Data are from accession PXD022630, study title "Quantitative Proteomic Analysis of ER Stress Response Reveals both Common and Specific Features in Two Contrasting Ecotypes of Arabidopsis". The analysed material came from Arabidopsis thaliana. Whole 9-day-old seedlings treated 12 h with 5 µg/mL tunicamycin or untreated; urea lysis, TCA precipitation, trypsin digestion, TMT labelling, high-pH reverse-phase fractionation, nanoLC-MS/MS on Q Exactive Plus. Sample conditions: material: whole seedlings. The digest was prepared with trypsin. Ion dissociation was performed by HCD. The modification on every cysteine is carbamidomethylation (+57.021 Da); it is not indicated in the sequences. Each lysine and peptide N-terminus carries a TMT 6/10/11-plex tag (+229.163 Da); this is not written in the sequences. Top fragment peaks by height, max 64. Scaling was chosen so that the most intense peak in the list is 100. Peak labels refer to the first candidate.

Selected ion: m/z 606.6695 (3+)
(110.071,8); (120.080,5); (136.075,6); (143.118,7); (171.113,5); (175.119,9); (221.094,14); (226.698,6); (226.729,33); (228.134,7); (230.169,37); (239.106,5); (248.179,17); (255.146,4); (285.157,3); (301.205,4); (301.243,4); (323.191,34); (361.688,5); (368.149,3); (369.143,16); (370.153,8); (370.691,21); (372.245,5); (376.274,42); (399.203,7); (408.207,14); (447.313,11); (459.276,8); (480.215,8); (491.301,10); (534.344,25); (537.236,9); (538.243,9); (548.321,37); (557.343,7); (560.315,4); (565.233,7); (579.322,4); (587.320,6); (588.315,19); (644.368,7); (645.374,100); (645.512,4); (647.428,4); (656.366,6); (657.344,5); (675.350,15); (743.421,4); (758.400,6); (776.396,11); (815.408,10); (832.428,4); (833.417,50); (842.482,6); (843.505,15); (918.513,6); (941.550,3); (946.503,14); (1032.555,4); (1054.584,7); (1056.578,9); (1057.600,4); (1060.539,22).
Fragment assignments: 376.27 = y1, 491.30 = y2, 548.32 = y3, 645.37 = y4, 323.19 = y4++, 301.21 = b1, 372.25 = b2, 459.28 = b3, 588.32 = b4, 675.35 = b5, 776.40 = b6, 833.42 = b7, 946.50 = b8, 1060.54 = b9, 657.34 = b5-H2O, 815.41 = b7-H2O, 560.32 = a4, 918.51 = a8, 1032.56 = a9, 143.12 = internal-GL-CO, 171.11 = internal-GL, 228.13 = internal-LN, 285.16 = internal-GLN, 230.17 = cleaved tag
ID: AASESTGLNLPGDK
Certainty: 0.99
Modified residues: only the fixed ones | Formula: C72[13C]8H134N18[15N]2O27 | Explained intensity: 57% | Bond coverage: 13 of 13 | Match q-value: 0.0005 | Precursor neutral mass: 1816.987 Da | Cleavage: one end was not made by the enzyme